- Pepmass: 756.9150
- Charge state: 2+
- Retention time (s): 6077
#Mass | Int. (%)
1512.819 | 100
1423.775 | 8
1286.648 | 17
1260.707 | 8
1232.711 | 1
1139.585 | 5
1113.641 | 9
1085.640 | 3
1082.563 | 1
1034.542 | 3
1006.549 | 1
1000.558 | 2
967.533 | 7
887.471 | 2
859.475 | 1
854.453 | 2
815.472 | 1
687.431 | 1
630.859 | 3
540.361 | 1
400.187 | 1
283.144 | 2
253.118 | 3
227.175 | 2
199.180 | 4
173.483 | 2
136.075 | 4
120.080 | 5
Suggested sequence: LLFGDIRQGIFYA
Reliability: high, 99%
Modified residues: none | Molecular formula: C73H109N17O18 | Calculated monoisotopic mass: 1511.8136 Da | Mass error: +1.2 ppm | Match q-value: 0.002 | Protein match: Protein wntless homolog (WLS, Q5T9L3) | Location: 297-309 | Protein's organism: Homo sapiens
Marked peaks:
1512.819 → precursor+
1286.648 → y11+
1113.641 → b10+
1260.707 → b11+
1423.775 → b12+
967.533 → y8+
120.080 → imm. F
1139.585 → y10+
136.075 → imm. Y
199.180 → a2+
630.859 → b11++
253.118 → y2+
1085.640 → a10+
227.175 → b2+
1000.558 → b9+
854.453 → y7+
1082.563 → y9+
400.187 → y3+
815.472 → b7+
1232.711 → a11+

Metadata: Derived from Homo sapiens. The samples were not digested with a protease. Acquired on Orbitrap Fusion.